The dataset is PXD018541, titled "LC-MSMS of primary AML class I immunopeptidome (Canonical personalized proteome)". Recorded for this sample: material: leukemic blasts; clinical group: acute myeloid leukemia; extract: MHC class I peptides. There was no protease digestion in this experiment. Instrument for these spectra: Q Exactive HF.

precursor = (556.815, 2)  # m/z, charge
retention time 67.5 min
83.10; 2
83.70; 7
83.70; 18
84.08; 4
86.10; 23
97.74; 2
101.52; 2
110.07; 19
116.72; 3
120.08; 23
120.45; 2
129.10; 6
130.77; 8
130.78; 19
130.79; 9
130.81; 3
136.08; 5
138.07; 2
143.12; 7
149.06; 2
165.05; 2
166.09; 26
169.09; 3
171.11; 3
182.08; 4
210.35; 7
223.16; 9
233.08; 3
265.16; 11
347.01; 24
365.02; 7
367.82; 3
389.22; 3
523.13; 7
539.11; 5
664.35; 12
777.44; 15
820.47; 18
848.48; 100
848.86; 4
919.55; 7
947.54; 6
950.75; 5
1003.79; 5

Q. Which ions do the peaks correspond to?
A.
b7	848.48
y1	166.09
Imm-L/I	86.10
Imm-F	120.08
Imm-H	110.07
b6	777.44
b5	664.35
y2	265.16
a2	223.16
int(AV-CO)	143.12
a8	919.55
b8	947.54
int(AV)	171.11
b6++	389.22

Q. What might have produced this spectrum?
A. HIRQELAVF
Assignment confidence: confident, 99%

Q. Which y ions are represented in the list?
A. y1 and y2.

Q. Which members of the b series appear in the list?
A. b5, b6, b7 and b8.

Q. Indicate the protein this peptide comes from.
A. Talin-1 (TLN1, Q9Y490), residues 2152 to 2160.

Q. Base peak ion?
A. The peak at m/z 848.48 is b7: the first 7 residues (HIRQELA), charge 1+.